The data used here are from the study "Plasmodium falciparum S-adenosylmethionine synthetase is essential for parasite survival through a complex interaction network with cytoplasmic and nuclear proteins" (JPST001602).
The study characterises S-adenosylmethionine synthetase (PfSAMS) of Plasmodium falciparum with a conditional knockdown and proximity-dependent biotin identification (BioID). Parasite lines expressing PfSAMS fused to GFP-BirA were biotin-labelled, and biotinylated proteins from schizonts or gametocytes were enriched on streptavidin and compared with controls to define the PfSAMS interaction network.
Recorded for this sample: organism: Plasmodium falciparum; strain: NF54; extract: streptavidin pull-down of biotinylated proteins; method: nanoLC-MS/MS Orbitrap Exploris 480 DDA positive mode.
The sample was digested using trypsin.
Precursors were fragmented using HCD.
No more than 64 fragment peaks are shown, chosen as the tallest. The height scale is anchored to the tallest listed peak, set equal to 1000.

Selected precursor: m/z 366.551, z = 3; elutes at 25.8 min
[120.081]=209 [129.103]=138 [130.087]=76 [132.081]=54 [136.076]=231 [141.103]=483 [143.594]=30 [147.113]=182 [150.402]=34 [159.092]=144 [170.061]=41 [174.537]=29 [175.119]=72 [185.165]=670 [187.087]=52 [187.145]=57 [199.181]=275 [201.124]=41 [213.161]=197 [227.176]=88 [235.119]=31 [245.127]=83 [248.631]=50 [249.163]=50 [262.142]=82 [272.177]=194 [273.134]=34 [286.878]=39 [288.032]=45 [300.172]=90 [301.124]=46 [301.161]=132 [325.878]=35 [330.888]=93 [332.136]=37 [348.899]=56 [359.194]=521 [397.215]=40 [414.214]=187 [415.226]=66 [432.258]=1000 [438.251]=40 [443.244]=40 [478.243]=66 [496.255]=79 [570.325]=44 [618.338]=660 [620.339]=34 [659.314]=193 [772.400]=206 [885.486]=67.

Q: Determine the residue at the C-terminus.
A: Lysine, written K.

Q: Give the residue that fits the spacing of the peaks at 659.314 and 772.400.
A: Gap: 113.086 | Match: leucine or isoleucine (L/I) | Residue mass: 113.084

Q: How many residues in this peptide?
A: Residues: 9.

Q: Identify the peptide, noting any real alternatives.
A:
1. IVLLYHPDK	0.99

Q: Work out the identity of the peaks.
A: 129.103 = y1-H2O, 130.087 = y1-NH3, 136.076 = imm Y, 147.113 = y1, 185.165 = a2, 213.161 = b2, 248.631 = y4++, 262.142 = y2, 359.194 = y3, 414.214 = internal LYH, 443.244 = y7++, 478.243 = y4-H2O, 496.255 = y4, 659.314 = y5, 772.400 = y6, 885.486 = y7

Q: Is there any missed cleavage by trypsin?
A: There are none.